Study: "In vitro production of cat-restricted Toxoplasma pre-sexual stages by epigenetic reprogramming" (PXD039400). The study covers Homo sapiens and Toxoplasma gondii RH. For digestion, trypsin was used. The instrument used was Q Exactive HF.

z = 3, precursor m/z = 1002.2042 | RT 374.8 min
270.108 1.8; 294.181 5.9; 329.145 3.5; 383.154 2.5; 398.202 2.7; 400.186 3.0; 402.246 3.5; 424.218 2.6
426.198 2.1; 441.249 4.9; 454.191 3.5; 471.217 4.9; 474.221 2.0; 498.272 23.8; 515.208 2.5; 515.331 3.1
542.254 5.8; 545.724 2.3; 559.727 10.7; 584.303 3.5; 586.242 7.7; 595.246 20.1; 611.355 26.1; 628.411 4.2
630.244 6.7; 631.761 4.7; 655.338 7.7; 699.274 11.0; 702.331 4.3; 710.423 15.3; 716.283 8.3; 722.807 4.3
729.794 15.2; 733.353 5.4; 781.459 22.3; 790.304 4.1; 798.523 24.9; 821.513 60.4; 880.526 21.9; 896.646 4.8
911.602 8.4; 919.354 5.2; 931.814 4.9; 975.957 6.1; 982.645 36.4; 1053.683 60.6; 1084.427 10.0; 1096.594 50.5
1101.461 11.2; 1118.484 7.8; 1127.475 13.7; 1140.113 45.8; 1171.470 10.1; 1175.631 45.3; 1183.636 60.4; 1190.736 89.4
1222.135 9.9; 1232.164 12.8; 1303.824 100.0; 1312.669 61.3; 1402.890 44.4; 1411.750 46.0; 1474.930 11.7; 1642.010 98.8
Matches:
1) AAAQEALASSTSC(cam)DPAAVLHAALGLLLVQR, firm, 99%
Formula: C129H218N38O42S
Calculated monoisotopic mass: 3003.5812 Da
Explained intensity: 58%
Cleavages seen: 16 of 29
From protein: E3 UFM1-protein ligase 1 homolog, related (BN1205_053080, V4ZCB3)
Peak labels:
270.108 1.8 <unknown>; 294.181 5.9 <unknown>; 329.145 3.5 <AQE internal>; 383.154 2.5 <unknown>; 398.202 2.7 <unknown>; 400.186 3.0 <unknown>; 402.246 3.5 <y(3)>; 424.218 2.6 <unknown>
426.198 2.1 <unknown>; 441.249 4.9 <unknown>; 454.191 3.5 <b(5)-NH3>; 471.217 4.9 <b(5)>; 474.221 2.0 <unknown>; 498.272 23.8 <unknown>; 515.208 2.5 <unknown>; 515.331 3.1 <y(4)>
542.254 5.8 <b(6)>; 545.724 2.3 <unknown>; 559.727 10.7 <unknown>; 584.303 3.5 <unknown>; 586.242 7.7 <unknown>; 595.246 20.1 <unknown>; 611.355 26.1 <unknown>; 628.411 4.2 <y(5)>
630.244 6.7 <unknown>; 631.761 4.7 <unknown>; 655.338 7.7 <b(7)>; 699.274 11.0 <unknown>; 702.331 4.3 <unknown>; 710.423 15.3 <unknown>; 716.283 8.3 <unknown>; 722.807 4.3 <unknown>
729.794 15.2 <unknown>; 733.353 5.4 <unknown>; 781.459 22.3 <unknown>; 790.304 4.1 <unknown>; 798.523 24.9 <y(7)>; 821.513 60.4 <y(16)^2>; 880.526 21.9 <unknown>; 896.646 4.8 <unknown>
911.602 8.4 <y(8)>; 919.354 5.2 <unknown>; 931.814 4.9 <unknown>; 975.957 6.1 <unknown>; 982.645 36.4 <y(9)>; 1053.683 60.6 <y(10)>; 1084.427 10.0 <unknown>; 1096.594 50.5 <y(21)^2>
1101.461 11.2 <unknown>; 1118.484 7.8 <unknown>; 1127.475 13.7 <unknown>; 1140.113 45.8 <y(22)^2>; 1171.470 10.1 <unknown>; 1175.631 45.3 <y(23)^2>; 1183.636 60.4 <unknown>; 1190.736 89.4 <y(11)>
1222.135 9.9 <unknown>; 1232.164 12.8 <y(24)^2>; 1303.824 100.0 <y(12)>; 1312.669 61.3 <unknown>; 1402.890 44.4 <y(13)>; 1411.750 46.0 <unknown>; 1474.930 11.7 <unknown>; 1642.010 98.8 <y(16)>